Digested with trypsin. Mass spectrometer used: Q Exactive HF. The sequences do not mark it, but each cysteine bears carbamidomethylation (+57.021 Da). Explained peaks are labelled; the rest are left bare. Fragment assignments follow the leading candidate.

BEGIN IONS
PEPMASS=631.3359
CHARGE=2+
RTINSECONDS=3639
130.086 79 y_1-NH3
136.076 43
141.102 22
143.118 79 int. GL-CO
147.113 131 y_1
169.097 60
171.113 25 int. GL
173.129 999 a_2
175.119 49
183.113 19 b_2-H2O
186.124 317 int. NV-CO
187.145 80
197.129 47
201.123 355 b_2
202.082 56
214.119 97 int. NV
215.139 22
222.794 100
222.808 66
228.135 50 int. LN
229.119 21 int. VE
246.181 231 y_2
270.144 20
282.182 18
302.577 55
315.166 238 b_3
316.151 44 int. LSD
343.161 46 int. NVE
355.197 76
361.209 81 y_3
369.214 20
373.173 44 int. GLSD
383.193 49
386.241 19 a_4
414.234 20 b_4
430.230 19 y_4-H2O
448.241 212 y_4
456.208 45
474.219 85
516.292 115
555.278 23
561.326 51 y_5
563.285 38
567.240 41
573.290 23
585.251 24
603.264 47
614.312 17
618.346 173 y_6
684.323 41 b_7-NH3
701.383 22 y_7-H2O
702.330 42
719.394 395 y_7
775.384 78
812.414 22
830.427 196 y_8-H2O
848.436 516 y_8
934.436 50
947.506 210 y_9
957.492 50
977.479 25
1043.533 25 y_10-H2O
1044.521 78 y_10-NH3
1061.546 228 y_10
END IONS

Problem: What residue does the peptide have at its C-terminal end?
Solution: Lysine, K.

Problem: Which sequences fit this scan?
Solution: SLNVETGLSDVK [99%]

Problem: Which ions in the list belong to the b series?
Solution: b2, b3 and b4.